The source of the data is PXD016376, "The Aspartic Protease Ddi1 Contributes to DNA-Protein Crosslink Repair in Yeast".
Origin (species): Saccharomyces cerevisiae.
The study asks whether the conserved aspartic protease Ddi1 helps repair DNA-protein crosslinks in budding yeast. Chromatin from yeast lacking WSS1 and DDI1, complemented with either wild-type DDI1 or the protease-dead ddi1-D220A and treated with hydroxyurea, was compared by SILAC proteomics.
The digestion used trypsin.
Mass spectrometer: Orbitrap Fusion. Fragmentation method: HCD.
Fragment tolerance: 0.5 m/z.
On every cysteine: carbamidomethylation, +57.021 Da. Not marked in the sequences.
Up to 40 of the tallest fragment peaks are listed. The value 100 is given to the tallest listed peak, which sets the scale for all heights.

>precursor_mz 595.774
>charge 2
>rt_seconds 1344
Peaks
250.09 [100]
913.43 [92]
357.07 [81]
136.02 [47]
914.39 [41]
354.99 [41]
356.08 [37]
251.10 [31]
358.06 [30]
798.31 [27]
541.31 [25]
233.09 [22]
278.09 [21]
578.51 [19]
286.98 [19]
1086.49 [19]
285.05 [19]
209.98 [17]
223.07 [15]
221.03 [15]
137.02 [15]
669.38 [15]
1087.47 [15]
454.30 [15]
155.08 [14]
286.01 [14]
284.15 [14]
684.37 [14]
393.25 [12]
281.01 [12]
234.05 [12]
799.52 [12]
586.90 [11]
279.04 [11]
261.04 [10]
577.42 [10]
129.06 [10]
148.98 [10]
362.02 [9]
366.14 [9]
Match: NYDEQSGLEK(+8) (0.99)
Chemical formula: C43[13C]6H75N11[15N]2O21; Monoisotopic mass: 1189.5342 Da; Matched intensity: 46%; Bond coverage: 7 of 9; Source protein: Protein SCO2, mitochondrial (SCO2, P38072); Location: 265-274; Measured neutral mass: 1189.533 Da; Stretches of unproven order: N1-Y2, G7-L8
Labelled peaks: y1 +K(+8) 155.08, y2 +E 284.15, y4 +GL 454.30, y5 +S 541.31, y6 +Q 669.38, y7 +E 798.31, y8 +D 913.43, b2 +NY 278.09, b3 +D 393.25, b2-NH3 261.04, a2 250.09, prec-H2O++ 586.90, imm. Y 136.02, y8 isotope 914.39